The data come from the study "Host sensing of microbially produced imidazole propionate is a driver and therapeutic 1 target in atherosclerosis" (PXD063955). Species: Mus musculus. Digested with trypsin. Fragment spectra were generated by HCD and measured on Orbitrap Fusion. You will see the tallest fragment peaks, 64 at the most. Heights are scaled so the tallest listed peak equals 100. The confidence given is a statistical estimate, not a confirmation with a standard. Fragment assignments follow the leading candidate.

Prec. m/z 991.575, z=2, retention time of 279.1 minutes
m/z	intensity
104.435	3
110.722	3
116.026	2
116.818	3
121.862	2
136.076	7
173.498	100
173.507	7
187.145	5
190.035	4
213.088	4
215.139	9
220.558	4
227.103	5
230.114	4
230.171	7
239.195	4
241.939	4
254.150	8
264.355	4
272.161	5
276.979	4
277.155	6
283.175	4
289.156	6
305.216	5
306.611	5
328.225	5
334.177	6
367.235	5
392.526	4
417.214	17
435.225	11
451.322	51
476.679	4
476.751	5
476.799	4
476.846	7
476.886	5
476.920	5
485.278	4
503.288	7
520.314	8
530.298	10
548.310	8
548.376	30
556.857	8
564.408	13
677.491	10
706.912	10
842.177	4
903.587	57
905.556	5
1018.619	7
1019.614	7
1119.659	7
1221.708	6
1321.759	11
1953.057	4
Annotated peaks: 451.322 y1 +K(tmtpro), 564.408 y2 +I, 677.491 y3 +L, 903.587 y5 +PE, 1018.619 y6 +D, 1119.659 y7 +T, 1321.759 y9 +TT, 334.177 b3 +YGL, 435.225 b4 +T, 548.310 b5 +L, 417.214 b4-18, 530.298 b5-18, 520.314 a5, 254.150 int GLT-18, 272.161 int GLT, 328.225 int LTL, 136.076 Imm-Y, 305.216 intact tag, 1019.614 y6 13C
Best candidate: YGLTLLTTTDPELIK(tmtpro)
How sure: 99%
Mods: a TMTpro tag on K15 | Chemical formula: C85[13C]7H153N17[15N]2O28 | Calculated monoisotopic mass: 1981.1308 Da | Bonds covered: 10 of 14 | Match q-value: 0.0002